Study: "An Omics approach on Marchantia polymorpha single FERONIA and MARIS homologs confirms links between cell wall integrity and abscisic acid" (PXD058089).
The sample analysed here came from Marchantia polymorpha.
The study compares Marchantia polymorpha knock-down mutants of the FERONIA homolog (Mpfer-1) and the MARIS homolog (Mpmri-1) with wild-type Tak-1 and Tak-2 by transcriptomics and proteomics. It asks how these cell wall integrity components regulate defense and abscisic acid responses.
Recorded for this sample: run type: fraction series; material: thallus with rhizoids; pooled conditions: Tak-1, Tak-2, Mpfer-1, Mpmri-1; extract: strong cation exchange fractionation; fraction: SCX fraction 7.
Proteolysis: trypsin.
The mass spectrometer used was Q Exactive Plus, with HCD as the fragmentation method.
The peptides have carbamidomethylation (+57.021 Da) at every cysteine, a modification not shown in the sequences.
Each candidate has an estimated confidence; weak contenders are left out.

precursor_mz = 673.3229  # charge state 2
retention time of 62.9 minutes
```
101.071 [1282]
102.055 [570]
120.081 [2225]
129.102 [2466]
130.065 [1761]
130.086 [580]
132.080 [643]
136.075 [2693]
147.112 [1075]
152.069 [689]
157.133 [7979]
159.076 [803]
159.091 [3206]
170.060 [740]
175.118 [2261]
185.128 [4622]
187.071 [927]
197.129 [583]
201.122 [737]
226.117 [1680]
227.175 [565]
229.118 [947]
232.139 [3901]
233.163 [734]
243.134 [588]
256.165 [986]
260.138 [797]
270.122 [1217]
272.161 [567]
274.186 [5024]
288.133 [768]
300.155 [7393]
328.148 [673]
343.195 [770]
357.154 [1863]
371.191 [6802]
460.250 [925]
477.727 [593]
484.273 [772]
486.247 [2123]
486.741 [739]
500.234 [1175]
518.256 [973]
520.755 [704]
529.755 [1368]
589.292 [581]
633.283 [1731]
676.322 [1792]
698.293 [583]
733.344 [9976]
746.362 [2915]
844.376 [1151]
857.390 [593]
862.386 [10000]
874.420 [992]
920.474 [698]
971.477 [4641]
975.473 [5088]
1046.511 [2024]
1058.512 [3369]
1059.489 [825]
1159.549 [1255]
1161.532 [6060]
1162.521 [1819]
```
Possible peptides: {"WTSPQLDEDVR": "firm"}
Molecular formula: C58H88N16O21
Calculated monoisotopic mass: 1344.6310 Da
Intensity explained: 28%
Bonds covered: 9 of 10
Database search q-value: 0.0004
Precursor neutral mass: 1344.631 Da
Residues the ladder does not order: E8-D9
Ion assignments:
y1+: 175.118
y2+: 274.186
y4+: 518.256
y5+: 633.283
y6+: 746.362
y7+: 874.420
y8+: 971.477
y8++: 486.247
y9+: 1058.512
y9++: 529.755
y10+: 1159.549
b2+: 288.133
y7-NH3+: 857.390
y8-NH3++: 477.727
y9-H2O++: 520.755
b2-H2O+: 270.122
b3-H2O+: 357.154
a2+: 260.138
internal PQLDED: 698.293
Imm-Q: 101.071
Imm-E: 102.055
Imm-W: 159.091